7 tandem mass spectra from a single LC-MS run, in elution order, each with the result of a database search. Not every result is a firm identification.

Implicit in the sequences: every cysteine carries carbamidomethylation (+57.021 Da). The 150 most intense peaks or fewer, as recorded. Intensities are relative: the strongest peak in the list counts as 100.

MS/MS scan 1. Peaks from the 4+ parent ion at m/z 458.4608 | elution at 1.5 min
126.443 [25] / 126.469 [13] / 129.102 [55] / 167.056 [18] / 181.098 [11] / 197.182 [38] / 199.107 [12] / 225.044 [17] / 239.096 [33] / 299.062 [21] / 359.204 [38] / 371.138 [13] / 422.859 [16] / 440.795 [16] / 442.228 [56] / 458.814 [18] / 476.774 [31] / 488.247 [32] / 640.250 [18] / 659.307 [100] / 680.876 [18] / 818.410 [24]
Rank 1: no reliable match
Neutral mass: 1829.814 Da

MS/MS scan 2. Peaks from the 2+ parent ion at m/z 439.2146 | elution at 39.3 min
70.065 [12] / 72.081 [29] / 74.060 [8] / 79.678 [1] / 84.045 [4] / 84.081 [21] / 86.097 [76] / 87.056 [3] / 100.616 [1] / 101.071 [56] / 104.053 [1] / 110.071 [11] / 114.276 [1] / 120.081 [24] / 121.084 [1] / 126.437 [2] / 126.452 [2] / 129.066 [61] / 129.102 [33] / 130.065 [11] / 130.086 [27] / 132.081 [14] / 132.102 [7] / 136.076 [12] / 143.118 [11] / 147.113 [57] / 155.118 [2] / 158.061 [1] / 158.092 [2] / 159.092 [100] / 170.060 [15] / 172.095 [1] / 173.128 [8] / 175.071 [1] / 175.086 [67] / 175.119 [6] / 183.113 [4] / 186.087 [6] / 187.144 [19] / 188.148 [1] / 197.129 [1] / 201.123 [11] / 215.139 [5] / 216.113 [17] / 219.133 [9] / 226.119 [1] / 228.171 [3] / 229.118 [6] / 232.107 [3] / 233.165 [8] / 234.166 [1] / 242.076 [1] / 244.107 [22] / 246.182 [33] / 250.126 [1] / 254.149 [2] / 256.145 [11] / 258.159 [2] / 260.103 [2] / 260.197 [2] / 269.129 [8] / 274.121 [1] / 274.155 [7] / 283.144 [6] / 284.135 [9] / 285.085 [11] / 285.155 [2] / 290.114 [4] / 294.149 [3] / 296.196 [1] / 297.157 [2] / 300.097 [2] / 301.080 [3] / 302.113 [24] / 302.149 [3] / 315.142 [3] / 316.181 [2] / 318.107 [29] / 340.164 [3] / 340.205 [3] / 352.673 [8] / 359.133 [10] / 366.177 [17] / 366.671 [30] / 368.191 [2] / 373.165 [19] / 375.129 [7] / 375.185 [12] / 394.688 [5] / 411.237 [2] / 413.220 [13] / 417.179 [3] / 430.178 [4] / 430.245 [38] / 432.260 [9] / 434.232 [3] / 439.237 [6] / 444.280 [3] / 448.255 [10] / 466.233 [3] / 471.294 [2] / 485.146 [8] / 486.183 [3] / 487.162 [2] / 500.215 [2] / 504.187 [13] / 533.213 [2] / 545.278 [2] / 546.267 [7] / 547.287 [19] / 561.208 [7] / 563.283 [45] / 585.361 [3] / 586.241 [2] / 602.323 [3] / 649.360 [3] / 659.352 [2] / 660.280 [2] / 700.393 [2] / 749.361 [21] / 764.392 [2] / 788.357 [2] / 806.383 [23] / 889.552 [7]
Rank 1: none found
Neutral mass: 876.415 Da

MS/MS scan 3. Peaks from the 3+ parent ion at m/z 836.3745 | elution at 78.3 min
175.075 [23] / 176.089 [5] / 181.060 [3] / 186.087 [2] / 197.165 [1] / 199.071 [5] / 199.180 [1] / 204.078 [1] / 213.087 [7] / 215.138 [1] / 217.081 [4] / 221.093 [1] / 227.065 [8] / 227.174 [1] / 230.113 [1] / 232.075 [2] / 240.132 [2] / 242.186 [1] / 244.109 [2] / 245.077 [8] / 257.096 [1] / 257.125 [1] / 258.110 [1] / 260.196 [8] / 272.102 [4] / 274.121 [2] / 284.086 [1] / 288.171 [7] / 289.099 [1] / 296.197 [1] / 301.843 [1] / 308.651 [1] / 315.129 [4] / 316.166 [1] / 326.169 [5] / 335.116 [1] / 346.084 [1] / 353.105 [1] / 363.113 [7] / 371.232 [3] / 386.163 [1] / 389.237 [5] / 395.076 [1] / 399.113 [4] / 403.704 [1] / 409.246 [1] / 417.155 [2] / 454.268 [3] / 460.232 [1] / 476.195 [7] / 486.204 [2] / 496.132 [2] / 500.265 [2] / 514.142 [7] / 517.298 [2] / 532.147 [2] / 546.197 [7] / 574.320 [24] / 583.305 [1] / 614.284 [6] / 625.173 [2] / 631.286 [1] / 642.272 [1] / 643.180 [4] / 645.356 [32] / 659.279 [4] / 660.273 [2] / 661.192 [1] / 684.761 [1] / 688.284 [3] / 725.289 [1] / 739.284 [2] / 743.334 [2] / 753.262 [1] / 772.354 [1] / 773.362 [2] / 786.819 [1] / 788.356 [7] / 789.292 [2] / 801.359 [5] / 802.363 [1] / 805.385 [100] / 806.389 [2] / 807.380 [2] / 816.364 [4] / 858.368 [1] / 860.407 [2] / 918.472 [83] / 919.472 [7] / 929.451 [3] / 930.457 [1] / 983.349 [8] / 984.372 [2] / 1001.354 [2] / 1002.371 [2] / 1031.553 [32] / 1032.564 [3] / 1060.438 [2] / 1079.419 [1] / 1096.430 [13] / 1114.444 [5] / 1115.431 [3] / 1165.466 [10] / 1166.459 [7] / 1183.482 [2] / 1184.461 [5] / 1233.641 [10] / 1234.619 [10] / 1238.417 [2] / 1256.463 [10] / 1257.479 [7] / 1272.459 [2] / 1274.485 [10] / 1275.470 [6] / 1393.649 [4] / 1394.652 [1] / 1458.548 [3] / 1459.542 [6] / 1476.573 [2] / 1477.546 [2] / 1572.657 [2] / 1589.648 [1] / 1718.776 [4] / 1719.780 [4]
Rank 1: none found
Neutral mass: 2506.102 Da

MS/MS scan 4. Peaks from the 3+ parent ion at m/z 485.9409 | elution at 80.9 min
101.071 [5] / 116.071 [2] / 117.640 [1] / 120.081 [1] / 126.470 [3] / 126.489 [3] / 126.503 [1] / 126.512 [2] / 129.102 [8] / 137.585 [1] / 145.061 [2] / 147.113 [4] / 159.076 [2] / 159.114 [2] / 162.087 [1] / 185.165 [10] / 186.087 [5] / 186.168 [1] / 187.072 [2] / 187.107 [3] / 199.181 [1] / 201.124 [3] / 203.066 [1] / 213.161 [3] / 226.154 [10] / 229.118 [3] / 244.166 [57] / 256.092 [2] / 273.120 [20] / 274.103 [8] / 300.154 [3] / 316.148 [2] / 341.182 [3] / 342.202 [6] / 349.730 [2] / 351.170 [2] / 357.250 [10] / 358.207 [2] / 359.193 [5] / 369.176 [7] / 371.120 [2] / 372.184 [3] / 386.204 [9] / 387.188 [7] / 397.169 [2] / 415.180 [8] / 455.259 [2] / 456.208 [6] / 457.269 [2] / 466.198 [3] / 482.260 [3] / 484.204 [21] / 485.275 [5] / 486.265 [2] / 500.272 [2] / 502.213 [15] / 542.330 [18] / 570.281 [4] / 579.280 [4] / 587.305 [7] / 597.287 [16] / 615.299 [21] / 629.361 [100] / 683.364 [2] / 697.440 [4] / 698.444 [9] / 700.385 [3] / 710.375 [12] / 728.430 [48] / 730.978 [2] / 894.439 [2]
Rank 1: ADVSEILTIEPLR
Confidence: 30%
Neutral mass: 1454.801 Da
Ions assigned: 728.430 = y_6; 542.330 = y_9^2 +EIL; 187.072 = b_2 +AD; 502.213 = b_5 +VSE; 615.299 = b_6 +I; 484.204 = b_5-H2O; 597.287 = b_6-H2O; 710.375 = b_7-H2O; 159.076 = a_2; 587.305 = a_6; 316.148 = int. VSE; 457.269 = int. EILT

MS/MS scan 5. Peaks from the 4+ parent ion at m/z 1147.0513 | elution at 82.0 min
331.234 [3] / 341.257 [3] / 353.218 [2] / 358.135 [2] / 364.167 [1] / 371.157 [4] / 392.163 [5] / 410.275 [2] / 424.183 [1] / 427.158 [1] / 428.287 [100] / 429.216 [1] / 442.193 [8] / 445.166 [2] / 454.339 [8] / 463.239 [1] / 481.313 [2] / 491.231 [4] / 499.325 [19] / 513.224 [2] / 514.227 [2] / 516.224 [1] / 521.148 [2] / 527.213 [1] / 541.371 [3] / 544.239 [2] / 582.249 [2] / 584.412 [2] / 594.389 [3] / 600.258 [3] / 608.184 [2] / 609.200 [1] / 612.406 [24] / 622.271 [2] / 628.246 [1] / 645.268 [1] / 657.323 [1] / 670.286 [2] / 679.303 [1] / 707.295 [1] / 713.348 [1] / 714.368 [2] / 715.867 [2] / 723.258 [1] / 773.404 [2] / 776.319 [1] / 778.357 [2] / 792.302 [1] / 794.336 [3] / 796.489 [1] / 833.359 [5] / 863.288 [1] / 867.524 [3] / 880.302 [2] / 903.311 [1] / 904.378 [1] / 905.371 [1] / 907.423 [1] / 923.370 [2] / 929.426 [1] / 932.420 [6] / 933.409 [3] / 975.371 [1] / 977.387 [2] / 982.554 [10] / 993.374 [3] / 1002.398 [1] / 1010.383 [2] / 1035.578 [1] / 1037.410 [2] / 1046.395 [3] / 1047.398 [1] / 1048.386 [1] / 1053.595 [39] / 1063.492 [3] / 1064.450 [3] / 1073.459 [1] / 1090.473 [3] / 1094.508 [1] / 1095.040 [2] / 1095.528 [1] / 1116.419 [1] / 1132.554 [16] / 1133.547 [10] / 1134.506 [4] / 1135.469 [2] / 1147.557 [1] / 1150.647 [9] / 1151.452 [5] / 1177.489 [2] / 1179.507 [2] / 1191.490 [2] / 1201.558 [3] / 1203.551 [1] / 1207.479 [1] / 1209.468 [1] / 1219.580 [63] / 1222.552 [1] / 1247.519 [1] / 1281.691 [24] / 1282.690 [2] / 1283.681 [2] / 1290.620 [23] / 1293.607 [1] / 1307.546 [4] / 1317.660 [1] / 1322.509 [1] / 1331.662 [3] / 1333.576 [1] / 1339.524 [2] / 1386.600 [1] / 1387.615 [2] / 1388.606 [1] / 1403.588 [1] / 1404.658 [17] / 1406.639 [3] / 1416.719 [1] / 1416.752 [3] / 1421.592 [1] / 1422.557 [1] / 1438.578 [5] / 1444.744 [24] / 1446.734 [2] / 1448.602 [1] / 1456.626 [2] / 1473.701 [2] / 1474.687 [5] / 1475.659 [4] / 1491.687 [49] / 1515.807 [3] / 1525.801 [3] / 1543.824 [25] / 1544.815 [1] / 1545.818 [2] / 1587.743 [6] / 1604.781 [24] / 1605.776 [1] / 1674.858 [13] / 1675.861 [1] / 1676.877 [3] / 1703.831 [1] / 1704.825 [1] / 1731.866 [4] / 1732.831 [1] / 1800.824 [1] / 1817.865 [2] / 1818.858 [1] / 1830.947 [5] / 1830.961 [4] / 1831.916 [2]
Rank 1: not identified
Neutral mass: 4584.176 Da

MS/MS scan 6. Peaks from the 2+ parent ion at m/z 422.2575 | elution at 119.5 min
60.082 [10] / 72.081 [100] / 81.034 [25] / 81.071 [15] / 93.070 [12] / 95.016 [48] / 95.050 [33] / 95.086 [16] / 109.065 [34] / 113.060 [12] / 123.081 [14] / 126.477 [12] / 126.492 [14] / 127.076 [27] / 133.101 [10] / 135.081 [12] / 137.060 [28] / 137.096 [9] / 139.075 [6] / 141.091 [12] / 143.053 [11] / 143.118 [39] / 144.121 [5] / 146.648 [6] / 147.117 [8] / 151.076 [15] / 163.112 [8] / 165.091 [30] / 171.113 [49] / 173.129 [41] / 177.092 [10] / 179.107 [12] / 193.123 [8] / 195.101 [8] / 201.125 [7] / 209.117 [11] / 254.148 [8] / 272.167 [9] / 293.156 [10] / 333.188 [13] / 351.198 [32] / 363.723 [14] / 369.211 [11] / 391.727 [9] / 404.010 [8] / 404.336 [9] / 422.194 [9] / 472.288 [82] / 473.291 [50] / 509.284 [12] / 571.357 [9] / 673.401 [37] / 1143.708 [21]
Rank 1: unassigned
Neutral mass: 842.500 Da

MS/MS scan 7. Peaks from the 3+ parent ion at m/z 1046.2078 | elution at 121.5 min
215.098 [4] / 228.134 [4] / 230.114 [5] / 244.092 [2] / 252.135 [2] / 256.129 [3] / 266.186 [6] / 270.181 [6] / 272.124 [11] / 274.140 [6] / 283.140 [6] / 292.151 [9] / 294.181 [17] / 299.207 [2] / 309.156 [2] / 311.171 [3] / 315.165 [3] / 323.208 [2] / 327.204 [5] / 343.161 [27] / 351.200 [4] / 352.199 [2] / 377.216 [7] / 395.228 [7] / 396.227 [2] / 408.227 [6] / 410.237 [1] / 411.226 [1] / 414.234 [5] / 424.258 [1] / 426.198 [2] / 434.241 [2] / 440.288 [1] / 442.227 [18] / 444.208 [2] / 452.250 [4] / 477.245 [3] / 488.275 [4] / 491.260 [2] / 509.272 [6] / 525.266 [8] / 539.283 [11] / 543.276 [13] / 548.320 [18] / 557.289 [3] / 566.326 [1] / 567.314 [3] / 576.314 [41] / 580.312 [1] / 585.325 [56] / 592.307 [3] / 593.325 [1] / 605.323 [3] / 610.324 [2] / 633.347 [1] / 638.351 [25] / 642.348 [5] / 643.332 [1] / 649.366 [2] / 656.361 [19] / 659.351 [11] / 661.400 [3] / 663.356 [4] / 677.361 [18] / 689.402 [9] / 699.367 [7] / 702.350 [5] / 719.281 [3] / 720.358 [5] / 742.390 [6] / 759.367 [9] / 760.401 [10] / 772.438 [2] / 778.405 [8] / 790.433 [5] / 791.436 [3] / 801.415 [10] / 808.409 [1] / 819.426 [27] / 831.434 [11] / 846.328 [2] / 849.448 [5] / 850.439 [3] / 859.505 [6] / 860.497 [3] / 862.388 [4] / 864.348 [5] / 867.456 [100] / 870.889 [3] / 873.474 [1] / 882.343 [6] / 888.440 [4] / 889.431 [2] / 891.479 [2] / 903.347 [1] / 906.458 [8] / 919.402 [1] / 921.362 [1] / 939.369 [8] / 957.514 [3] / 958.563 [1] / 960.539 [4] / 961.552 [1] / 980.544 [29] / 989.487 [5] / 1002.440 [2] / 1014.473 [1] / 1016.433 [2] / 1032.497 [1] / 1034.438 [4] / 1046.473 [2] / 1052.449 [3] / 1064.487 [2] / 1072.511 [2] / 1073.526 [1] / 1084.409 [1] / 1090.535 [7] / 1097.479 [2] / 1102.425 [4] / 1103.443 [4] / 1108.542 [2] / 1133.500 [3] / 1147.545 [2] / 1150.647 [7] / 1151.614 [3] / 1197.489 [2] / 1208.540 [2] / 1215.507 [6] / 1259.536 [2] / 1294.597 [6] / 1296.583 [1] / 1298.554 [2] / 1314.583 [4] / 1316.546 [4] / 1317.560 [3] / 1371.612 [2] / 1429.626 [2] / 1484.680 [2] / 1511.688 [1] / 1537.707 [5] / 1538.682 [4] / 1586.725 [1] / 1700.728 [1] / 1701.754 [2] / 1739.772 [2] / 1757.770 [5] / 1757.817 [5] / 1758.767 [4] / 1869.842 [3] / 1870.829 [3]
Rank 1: no peptide assigned
Neutral mass: 3135.602 Da

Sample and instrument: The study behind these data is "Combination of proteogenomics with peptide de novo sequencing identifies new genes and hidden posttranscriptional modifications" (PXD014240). Taxon: Sordaria macrospora. Sample details: strain: R19027 (wild type); genotype: wild type; genome: PRJNA391581; material: mycelium; time: 7 days; medium: BMM liquid medium; method: trypsin digestion, pH 8. Digestion enzyme: trypsin.